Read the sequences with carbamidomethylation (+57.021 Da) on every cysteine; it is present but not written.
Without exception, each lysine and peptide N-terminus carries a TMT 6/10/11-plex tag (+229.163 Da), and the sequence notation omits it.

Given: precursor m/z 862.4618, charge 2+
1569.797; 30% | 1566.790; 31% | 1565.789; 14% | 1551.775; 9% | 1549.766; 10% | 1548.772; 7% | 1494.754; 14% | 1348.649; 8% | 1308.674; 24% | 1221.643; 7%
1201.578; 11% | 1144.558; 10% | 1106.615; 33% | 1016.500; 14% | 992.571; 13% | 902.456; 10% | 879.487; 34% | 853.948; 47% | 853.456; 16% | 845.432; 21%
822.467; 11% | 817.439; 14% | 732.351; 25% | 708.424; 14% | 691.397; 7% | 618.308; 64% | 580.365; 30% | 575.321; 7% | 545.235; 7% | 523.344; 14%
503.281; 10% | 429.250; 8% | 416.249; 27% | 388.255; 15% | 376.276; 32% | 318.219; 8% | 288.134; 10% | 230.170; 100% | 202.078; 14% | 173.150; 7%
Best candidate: WSDNLGNQGFK
Probability: 99%
Mods: only the fixed ones
Monoisotopic mass: 1722.9095 Da
Error: -0.3 ppm
Matched intensity: 78%
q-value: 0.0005
Order not shown by the fragments: none
Peak identities:
1569.797; 30% = n/a | 1566.790; 31% = n/a | 1565.789; 14% = n/a | 1551.775; 9% = n/a | 1549.766; 10% = n/a | 1548.772; 7% = n/a | 1494.754; 14% = n/a | 1348.649; 8% = b10 | 1308.674; 24% = y10 | 1221.643; 7% = y9
1201.578; 11% = b9 | 1144.558; 10% = b8 | 1106.615; 33% = y8 | 1016.500; 14% = b7 | 992.571; 13% = y7 | 902.456; 10% = b6 | 879.487; 34% = y6 | 853.948; 47% = prec-NH3²⁺ | 853.456; 16% = prec-H2O²⁺ | 845.432; 21% = b5
822.467; 11% = y5 | 817.439; 14% = a5 | 732.351; 25% = b4 | 708.424; 14% = y4 | 691.397; 7% = y4-NH3 | 618.308; 64% = b3 | 580.365; 30% = y3 | 575.321; 7% = n/a | 545.235; 7% = n/a | 523.344; 14% = y2
503.281; 10% = b2 | 429.250; 8% = n/a | 416.249; 27% = b1 | 388.255; 15% = a1 | 376.276; 32% = y1 | 318.219; 8% = n/a | 288.134; 10% = n/a | 230.170; 100% = intact tag | 202.078; 14% = n/a | 173.150; 7% = n/a

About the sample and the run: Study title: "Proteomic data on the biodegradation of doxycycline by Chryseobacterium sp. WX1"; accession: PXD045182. The biological source of the sample is Chryseobacterium sp. P567. The proteins had been digested by trypsin. Fragmentation was carried out by HCD, with Orbitrap Exploris 480 as the instrument.